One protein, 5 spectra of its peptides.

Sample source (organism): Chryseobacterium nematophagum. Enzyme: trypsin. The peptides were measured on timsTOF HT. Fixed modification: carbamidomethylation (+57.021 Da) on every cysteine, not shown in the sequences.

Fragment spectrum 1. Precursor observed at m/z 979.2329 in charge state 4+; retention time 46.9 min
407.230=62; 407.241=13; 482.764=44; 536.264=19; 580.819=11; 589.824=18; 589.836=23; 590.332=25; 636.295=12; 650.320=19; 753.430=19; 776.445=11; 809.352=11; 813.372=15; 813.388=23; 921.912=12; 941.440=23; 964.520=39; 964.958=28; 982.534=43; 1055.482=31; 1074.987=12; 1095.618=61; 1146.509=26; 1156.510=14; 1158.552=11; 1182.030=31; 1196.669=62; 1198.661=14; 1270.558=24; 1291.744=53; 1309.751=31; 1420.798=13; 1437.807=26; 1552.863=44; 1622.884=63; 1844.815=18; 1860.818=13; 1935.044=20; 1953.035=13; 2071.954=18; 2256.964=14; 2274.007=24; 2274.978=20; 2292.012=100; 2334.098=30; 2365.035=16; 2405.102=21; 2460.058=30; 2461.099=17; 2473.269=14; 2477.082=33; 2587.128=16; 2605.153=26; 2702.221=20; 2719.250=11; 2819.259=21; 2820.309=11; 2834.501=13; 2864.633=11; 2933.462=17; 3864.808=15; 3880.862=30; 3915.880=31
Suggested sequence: GRPLTDIGTALTLQNAGSSVTFGTNGNNTNQYNEPYK (0.99)
Peaks accounted for: 2292.012 [y21], 1622.884 [b16], 1196.669 [b12], 407.230 [y3], 1095.618 [b11], 1291.744 [b13-H2O], 482.764 [b10-H2O++], 982.534 [b10], 964.520 [b10-H2O], 2477.082 [y23], 1182.030 [y22++], 1055.482 [y8], 1309.751 [b13], 2460.058 [y23-NH3], 1437.807 [b14], 1146.509 [y21++], 2605.153 [y24], 590.332 [b12-NH3++], 1270.558 [y10], 2274.007 [y21-H2O], 589.836 [b12-H2O++], 941.440 [y7], 2819.259 [y26], 2274.978 [y21-NH3], 1935.044 [b20-H2O], 650.320 [y5], 753.430 [b7], 536.264 [y4], 2587.128 [y24-H2O], 813.372 [y6], 2473.269 [b25], 1156.510 [y9], 1420.798 [b14-NH3], 1953.035 [b20], 1860.818 [y16], 407.241 [b4-NH3], 921.912 [y16-H2O++]

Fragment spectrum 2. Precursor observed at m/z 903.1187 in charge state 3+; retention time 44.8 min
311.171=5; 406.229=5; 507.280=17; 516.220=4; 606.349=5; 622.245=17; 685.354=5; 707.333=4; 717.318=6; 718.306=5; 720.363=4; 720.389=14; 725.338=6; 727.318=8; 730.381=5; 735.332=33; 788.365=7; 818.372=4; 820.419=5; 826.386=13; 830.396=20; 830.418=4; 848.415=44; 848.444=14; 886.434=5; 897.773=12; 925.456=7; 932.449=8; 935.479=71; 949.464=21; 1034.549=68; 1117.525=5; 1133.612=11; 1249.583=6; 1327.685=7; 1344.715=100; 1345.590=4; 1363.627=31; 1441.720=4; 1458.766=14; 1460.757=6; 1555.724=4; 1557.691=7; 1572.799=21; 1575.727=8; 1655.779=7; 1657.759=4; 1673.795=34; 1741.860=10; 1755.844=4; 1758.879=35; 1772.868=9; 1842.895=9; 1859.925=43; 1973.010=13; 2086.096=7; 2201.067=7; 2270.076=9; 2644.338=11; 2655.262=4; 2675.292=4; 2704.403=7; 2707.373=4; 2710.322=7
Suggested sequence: YSQNELLTWNNPNVVSQNVTTASK (0.99)
Peaks accounted for: 1344.715 [y13], 935.479 [y9], 1034.549 [y10], 848.415 [b7], 1758.879 [y16], 1673.795 [b14], 735.332 [b6], 1363.627 [b11], 949.464 [b8], 1572.799 [y15], 507.280 [y5], 622.245 [b5], 720.389 [y7], 848.444 [y8], 1458.766 [y14], 1973.010 [y18], 1133.612 [y11], 1741.860 [y16-NH3], 1772.868 [b15], 1327.685 [y13-NH3], 2086.096 [y19], 1655.779 [b14-H2O], 2201.067 [b19], 1557.691 [b13-NH3], 1249.583 [b10], 717.318 [b6-H2O], 820.419 [a7], 406.229 [y4], 718.306 [b6-NH3], 1117.525 [b9-H2O], 606.349 [y6], 311.171 [internal PNV], 707.333 [a6], 1755.844 [b15-NH3], 1441.720 [y14-NH3], 516.220 [internal TWNN]

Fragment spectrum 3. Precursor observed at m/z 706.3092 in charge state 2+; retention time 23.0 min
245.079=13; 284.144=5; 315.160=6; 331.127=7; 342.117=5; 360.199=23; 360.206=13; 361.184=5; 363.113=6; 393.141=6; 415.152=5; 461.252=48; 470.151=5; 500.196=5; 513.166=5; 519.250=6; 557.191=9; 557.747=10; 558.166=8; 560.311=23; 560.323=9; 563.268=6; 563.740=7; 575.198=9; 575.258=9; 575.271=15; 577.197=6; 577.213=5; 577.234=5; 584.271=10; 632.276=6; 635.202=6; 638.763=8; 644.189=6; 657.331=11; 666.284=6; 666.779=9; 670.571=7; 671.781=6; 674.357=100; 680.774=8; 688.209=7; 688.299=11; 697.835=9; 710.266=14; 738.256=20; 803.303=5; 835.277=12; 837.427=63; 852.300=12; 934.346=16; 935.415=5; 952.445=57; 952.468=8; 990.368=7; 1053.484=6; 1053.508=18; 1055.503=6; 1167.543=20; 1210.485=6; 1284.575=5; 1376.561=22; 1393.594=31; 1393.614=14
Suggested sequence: DENTDYNVTANR (0.99)
Peaks accounted for: 674.357 [y6], 837.427 [y7], 952.445 [y8], 461.252 [y4], 560.311 [y5], 360.199 [y3], 738.256 [b6], 1167.543 [y10], 934.346 [b8-NH3], 575.271 [y10-H2O++], 710.266 [a6], 245.079 [b2], 835.277 [b7-NH3], 852.300 [b7], 657.331 [y6-NH3], 584.271 [y10++], 557.191 [b5-H2O], 575.198 [b5], 558.166 [b5-NH3], 331.127 [a3], 393.141 [internal DYN], 1053.484 [y9], 935.415 [y8-NH3]

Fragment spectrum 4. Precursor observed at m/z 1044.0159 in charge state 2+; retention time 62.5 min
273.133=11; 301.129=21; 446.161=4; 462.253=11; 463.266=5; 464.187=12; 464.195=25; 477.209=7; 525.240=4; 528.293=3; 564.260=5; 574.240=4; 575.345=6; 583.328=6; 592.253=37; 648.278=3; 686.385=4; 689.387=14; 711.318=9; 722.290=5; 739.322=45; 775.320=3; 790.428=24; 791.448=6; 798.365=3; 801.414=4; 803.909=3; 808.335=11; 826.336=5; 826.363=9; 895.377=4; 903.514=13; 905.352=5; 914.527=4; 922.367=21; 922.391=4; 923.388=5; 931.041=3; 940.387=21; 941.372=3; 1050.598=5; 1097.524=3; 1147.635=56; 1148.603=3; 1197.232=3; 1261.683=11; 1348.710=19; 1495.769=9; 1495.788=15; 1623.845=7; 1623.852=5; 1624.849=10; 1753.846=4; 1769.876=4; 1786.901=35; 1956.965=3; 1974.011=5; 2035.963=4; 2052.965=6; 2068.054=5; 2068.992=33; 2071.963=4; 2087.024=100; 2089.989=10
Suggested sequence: NWYQFSNPFLTNLDLSK (0.99)
Peaks accounted for: 2087.024 [parent], 1147.635 [y10], 739.322 [b5], 592.253 [b4], 1786.901 [y15], 464.195 [b3], 790.428 [y7], 301.129 [b2], 940.387 [b7], 1348.710 [y12], 1495.788 [y13], 689.387 [y6], 903.514 [y8], 808.335 [b6-H2O], 273.133 [a2], 1261.683 [y11], 462.253 [y4], 1624.849 [y14 M+1], 826.363 [b6], 1623.845 [y14], 477.209 [internal QFSN], 575.345 [y5], 722.290 [b5-NH3], 564.260 [a4], 1050.598 [y9], 1769.876 [y15-NH3], 922.391 [b7-H2O], 574.240 [b4-H2O], 686.385 [internal PFLTNL], 803.909 [y14-NH3++], 798.365 [a6]

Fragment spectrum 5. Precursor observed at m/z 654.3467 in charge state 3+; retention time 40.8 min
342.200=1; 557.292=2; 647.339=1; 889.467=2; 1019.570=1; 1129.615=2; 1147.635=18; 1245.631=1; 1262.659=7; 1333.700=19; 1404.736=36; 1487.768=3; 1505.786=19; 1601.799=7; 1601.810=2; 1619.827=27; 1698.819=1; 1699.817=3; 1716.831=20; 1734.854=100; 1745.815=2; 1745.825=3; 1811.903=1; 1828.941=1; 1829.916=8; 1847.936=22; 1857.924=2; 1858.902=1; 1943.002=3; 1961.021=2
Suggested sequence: LLDNTAADQLNFSNLRR (0.99)
Peaks accounted for: 1734.854 [y15], 1404.736 [y12], 1619.827 [y14], 1847.936 [y16], 1716.831 [y15-H2O], 1333.700 [y11], 1505.786 [y13], 1147.635 [y9], 1829.916 [y16-H2O], 1262.659 [y10], 1487.768 [y13-H2O], 1601.810 [y14-H2O], 889.467 [y7-NH3], 1961.021 [parent], 1129.615 [y9-H2O], 557.292 [b5], 1245.631 [y10-NH3], 1019.570 [y8], 342.200 [b3]

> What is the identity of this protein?
T9SS C-terminal target domain-containing protein (D1632_04700, A0A3M7LCL1).

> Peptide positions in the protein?
YSQNELLTWNNPNVVSQNVTTASK (172-195), GRPLTDIGTALTLQNAGSSVTFGTNGNNTNQYNEPYK (224-260), NWYQFSNPFLTNLDLSK (283-299), LLDNTAADQLNFSNLRR (368-384), DENTDYNVTANR (391-402).

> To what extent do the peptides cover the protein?
107 of 653 residues covered (16%).